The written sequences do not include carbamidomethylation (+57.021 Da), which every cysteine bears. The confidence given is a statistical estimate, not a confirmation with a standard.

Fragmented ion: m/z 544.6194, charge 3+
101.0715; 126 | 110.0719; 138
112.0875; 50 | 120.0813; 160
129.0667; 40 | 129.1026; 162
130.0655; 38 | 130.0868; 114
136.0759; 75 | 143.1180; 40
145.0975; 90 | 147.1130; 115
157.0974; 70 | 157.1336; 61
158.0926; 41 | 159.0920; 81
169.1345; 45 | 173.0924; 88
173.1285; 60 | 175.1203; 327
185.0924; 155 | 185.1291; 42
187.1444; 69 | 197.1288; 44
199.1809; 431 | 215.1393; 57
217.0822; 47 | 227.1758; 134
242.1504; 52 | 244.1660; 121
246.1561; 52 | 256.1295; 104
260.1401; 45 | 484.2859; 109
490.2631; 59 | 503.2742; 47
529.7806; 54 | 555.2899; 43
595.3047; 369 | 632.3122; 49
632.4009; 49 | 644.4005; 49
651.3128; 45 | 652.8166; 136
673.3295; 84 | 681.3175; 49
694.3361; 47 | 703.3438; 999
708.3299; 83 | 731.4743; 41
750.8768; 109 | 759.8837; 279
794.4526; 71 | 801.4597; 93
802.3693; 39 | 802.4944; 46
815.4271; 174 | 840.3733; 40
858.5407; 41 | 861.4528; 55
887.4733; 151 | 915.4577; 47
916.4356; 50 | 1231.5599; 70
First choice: ILTDMSRPVELSDR [firm, 99%]
Protein match: T-complex protein 1 subunit delta (CCT4, P50991) | Position in protein: 147-160 | Precursor neutral mass: 1630.836 Da | Stretches of unproven order: S6-R7, P8-E10, L11-D13
Annotation:
* 175.1203 = y1
* 490.2631 = y4
* 815.4271 = y7
* 529.7806 = y9^2+
* 595.3047 = y10^2+
* 652.8166 = y11^2+
* 703.3438 = y12^2+
* 759.8837 = y13^2+
* 227.1758 = b2
* 158.0926 = y1-NH3
* 694.3361 = y12-H2O^2+
* 750.8768 = y13-H2O^2+
* 199.1809 = a2
* 169.1345 = internal PV-CO
* 187.1444 = internal LT-CO
* 197.1288 = internal PV
* 215.1393 = internal LT
* 217.0822 = internal TD
* 112.0875 = imm R-NH3
Probable co-eluting peptide: TTAIAEAWAR, charge 2, m/z 545.29; its peaks: y2 246.1561, y4 503.2742, y5 632.3122, y8 887.4733, b9 915.4577

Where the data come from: The sample is from Homo sapiens. Conditions of this sample: material: liver tissue; method: LC-MS/MS, Q Exactive HF. Frag. method: HCD.